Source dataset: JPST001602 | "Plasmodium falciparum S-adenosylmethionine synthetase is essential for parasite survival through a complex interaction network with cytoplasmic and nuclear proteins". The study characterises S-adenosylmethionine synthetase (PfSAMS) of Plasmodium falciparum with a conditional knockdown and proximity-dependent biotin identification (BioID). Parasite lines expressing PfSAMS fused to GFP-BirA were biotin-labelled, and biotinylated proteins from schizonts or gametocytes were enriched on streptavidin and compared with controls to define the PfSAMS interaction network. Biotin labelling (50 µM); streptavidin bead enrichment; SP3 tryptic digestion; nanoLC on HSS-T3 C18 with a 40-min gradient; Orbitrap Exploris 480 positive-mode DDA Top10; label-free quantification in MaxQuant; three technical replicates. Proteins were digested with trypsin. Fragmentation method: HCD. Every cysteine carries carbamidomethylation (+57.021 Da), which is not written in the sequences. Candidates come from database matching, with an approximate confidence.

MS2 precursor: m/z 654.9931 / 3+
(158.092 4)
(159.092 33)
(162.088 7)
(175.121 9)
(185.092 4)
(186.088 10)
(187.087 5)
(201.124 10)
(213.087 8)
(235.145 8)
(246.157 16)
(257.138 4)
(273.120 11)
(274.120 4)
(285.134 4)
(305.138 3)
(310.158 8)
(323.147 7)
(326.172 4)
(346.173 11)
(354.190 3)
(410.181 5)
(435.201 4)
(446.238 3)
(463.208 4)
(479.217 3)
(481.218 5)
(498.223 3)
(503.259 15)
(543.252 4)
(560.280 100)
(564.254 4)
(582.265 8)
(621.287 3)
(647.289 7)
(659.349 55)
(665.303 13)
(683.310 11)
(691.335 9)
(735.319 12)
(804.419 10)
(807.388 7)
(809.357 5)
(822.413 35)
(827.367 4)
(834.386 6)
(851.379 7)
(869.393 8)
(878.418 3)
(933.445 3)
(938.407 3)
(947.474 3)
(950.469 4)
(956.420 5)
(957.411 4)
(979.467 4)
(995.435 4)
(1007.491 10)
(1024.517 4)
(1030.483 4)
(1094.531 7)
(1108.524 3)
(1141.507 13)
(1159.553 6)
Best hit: HQAK(+226.08)IPDLVTDENEK
Reliability: speculative, 35%
Also possible: nothing close
Precursor neutral mass: 1961.957 Da
Marked peaks:
(158.092 4) (?)
(159.092 33) (?)
(162.088 7) (?)
(175.121 9) (?)
(185.092 4) (?)
(186.088 10) (?)
(187.087 5) (y3-NH3^2)
(201.124 10) (?)
(213.087 8) (?)
(235.145 8) (?)
(246.157 16) (?)
(257.138 4) (?)
(273.120 11) (?)
(274.120 4) (?)
(285.134 4) (?)
(305.138 3) (?)
(310.158 8) (?)
(323.147 7) (?)
(326.172 4) (?)
(346.173 11) (b4^2)
(354.190 3) (?)
(410.181 5) (?)
(435.201 4) (?)
(446.238 3) (?)
(463.208 4) (?)
(479.217 3) (?)
(481.218 5) (?)
(498.223 3) (?)
(503.259 15) (?)
(543.252 4) (?)
(560.280 100) (?)
(564.254 4) (?)
(582.265 8) (?)
(621.287 3) (?)
(647.289 7) (?)
(659.349 55) (?)
(665.303 13) (?)
(683.310 11) (?)
(691.335 9) (b4)
(735.319 12) (y6)
(804.419 10) (b5)
(807.388 7) (?)
(809.357 5) (?)
(822.413 35) (?)
(827.367 4) (?)
(834.386 6) (y7)
(851.379 7) (?)
(869.393 8) (?)
(878.418 3) (?)
(933.445 3) (?)
(938.407 3) (?)
(947.474 3) (y8)
(950.469 4) (?)
(956.420 5) (?)
(957.411 4) (?)
(979.467 4) (?)
(995.435 4) (?)
(1007.491 10) (?)
(1024.517 4) (?)
(1030.483 4) (?)
(1094.531 7) (?)
(1108.524 3) (?)
(1141.507 13) (?)
(1159.553 6) (y10)